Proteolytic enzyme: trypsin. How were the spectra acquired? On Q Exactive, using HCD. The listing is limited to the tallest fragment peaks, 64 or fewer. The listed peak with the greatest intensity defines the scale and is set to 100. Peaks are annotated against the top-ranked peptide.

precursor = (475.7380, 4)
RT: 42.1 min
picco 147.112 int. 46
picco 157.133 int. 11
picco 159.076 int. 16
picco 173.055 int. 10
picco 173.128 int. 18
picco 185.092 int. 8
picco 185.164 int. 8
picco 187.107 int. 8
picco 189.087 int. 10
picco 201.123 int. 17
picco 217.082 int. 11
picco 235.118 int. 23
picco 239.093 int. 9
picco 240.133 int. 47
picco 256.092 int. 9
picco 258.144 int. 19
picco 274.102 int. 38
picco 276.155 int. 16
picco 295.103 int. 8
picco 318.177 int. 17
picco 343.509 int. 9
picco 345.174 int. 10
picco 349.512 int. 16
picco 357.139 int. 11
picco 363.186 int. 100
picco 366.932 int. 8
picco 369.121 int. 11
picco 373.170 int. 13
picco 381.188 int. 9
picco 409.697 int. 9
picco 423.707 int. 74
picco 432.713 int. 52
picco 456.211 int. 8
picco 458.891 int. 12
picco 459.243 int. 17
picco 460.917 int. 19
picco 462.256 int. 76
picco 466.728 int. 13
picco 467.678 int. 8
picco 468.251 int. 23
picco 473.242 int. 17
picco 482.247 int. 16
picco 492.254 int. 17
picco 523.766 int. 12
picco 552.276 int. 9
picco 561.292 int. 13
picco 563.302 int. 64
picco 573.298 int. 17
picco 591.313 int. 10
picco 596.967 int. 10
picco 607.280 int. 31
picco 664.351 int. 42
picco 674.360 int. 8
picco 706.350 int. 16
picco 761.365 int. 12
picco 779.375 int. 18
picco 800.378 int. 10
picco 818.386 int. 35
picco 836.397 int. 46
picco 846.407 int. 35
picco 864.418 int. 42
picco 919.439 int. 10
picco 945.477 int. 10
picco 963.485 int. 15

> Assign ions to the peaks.
147.112: y1
276.155: y2
363.186: y3
462.256: y4
563.302: y5
664.351: y6
779.375: y7
836.397: y8
258.144: b2
492.254: b4
864.418: b8
432.713: b8^2
963.485: b9
482.247: b9^2
345.174: y3-H2O
761.365: y7-H2O
381.188: y7-H2O^2
818.386: y8-H2O
409.697: y8-H2O^2
919.439: y9-H2O
240.133: b2-H2O
674.360: b6-H2O
846.407: b8-H2O
423.707: b8-H2O^2
945.477: b9-H2O
473.242: b9-H2O^2
523.766: b10-H2O^2
552.276: b11-H2O^2
159.076: int TG
173.055: int GD
173.128: int VT-CO
187.107: int VS
189.087: int DT-CO
201.123: int VT
217.082: int DT
235.118: int PH
256.092: int TGD-H2O
274.102: int TGD
373.170: int VTGD
607.280: int PHVTGD

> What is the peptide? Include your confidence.
EKPHVTGDVTGDTTVSEK
Confidence: 99%